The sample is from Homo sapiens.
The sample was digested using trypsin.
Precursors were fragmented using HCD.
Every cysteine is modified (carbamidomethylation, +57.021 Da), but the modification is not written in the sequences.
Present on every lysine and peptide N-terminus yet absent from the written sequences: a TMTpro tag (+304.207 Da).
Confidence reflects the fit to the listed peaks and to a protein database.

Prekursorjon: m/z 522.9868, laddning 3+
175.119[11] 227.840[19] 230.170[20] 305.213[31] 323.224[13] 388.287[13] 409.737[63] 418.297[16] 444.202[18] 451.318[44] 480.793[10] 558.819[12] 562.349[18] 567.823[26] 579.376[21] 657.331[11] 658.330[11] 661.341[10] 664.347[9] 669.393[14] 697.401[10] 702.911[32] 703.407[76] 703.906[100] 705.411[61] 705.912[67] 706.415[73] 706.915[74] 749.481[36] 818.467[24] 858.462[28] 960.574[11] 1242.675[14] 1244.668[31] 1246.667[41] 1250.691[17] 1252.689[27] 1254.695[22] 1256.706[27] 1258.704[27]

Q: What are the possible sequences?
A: LREDGIQK [high]

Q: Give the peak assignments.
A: 409.737 [b(4)++], 451.318 [y(1)], 749.481 [y(4)], 305.213 [intact tag], 858.462 [b(5)-NH3], 818.467 [b(4)], 579.376 [y(2)], 562.349 [y(2)-NH3], 418.297 [b(1)], 558.819 [b(7)++]

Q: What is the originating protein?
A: AH receptor-interacting protein (AIP, O00170), residues 8 to 15.